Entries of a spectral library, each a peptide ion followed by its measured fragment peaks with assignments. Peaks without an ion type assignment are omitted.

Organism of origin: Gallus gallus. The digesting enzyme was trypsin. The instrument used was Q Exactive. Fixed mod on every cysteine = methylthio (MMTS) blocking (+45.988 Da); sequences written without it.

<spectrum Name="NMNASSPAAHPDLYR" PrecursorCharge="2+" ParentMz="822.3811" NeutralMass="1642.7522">
<mz>104.05 110.07 136.08 175.12 218.10 229.06 246.09 317.13 338.18 360.14 431.18 451.27 520.27 663.35 800.40 942.48 1039.53 1126.56 1213.60 1284.63 1398.66</mz>
<intensity>3.3 26.6 16.0 34.2 23.4 7.6 37.7 4.4 33.5 22.3 27.4 22.0 24.4 63.8 28.0 11.9 100.0 45.3 54.6 21.7 13.6</intensity>
<ion>"imm M" "imm H" "imm Y" "y1" "a2" "b2-NH3" "b2" "int. MNA" "y2" "b3" "b4" "y3" "y9^2" "y5" "y6" "y8" "y9" "y10" "y11" "y12" "y13"</ion>
</spectrum>
ID confidence: secure, 99%

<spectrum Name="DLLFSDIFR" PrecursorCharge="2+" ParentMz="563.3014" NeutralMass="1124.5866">
<mz>120.08 175.12 201.12 229.12 261.16 322.19 342.20 435.27 637.33 784.41</mz>
<intensity>100.0 20.6 37.0 20.8 3.2 4.9 4.0 4.2 8.1 24.1</intensity>
<ion>"imm F" "y1" "a2" "b2" "int. LF" "y2" "b3" "y3" "y5" "y6"</ion>
</spectrum>
ID confidence: secure, 99%

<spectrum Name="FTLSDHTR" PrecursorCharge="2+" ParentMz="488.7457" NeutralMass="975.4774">
<mz>110.07 112.09 120.08 175.12 221.13 231.12 249.12 413.23 528.25 615.28 728.37 829.42</mz>
<intensity>22.0 6.0 100.0 37.3 21.0 25.6 8.6 19.8 5.6 27.2 27.9 11.3</intensity>
<ion>"imm H" "imm R-NH3" "imm F" "y1" "a2" "b2-H2O" "b2" "y3" "y4" "y5" "y6" "y7"</ion>
</spectrum>
ID confidence: secure, 99%

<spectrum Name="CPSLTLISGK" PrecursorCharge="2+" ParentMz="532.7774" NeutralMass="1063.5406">
<mz>122.01 147.11 204.13 219.06 247.06 284.16 291.16 302.17 316.08 404.25 415.25 458.28 517.34 600.37 618.38 731.47 818.50</mz>
<intensity>29.2 37.5 32.2 55.5 21.5 11.5 100.0 14.9 20.4 40.3 19.1 42.3 31.3 22.0 75.1 42.2 81.6</intensity>
<ion>"a1" "y1" "y2" "a2" "b2" "int. SLT-H2O" "y3" "int. SLT" "b3-H2O" "y4" "int. SLTL" "y9^2" "y5" "y6-H2O" "y6" "y7" "y8"</ion>
</spectrum>
ID confidence: secure, 99%

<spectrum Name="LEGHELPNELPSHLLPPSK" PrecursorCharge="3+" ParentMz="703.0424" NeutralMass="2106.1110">
<mz>102.06 110.07 130.08 147.11 215.14 234.14 251.15 331.20 338.18 428.25 435.24 437.21 488.29 510.25 541.34 566.26 679.34 783.90 890.44 975.56 988.52 1019.48 1132.56</mz>
<intensity>27.7 48.5 20.1 28.3 35.6 7.4 6.5 22.0 9.5 100.0 11.2 18.9 19.5 13.9 10.6 25.4 49.3 18.5 14.8 44.3 31.0 36.0 13.6</intensity>
<ion>"imm E" "imm H" "y1-NH3" "y1" "a2" "y2" "int. HL" "y3" "int. SHL" "y4" "int. LPSH" "b4" "y9^2" "b9^2" "y5" "b5" "b6" "b14^2" "b8" "y9" "y18-H2O^2" "b9" "b10"</ion>
</spectrum>
ID confidence: secure, 99%

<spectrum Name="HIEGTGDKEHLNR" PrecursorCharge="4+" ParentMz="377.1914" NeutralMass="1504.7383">
<mz>102.06 110.07 175.12 223.15 249.10 251.15 267.11 272.14 289.16 304.49 323.50 325.67 357.19 362.18 372.69 380.19 390.21 398.72 402.24 419.20 430.19 437.21 456.24 475.74 484.75 520.25 526.27 535.27 539.31 554.78 563.78 619.30 628.30 668.35</mz>
<intensity>17.0 100.0 20.4 52.0 4.4 47.0 5.2 8.6 33.5 4.4 12.7 5.6 7.0 26.4 34.4 13.3 6.2 29.5 40.8 8.0 5.2 22.1 18.2 10.3 60.1 4.9 4.6 8.7 36.0 5.3 8.9 10.4 4.5 27.1</intensity>
<ion>"imm E" "imm H" "y1" "a2" "int. EH-H2O" "b2" "int. EH" "y2-NH3" "y2" "y7^3" "y8^3" "y5-H2O^2" "y9^3" "b3-H2O" "parent-H2O^4" "b3" "y6-NH3^2" "y6^2" "y3" "y11^3" "int. GDKE" "b4" "y7^2" "y8-H2O^2" "y8^2" "b5-H2O" "y9-H2O^2" "y9^2" "y4" "y10-H2O^2" "y10^2" "y11-H2O^2" "y11^2" "y5"</ion>
</spectrum>
ID confidence: secure, 99%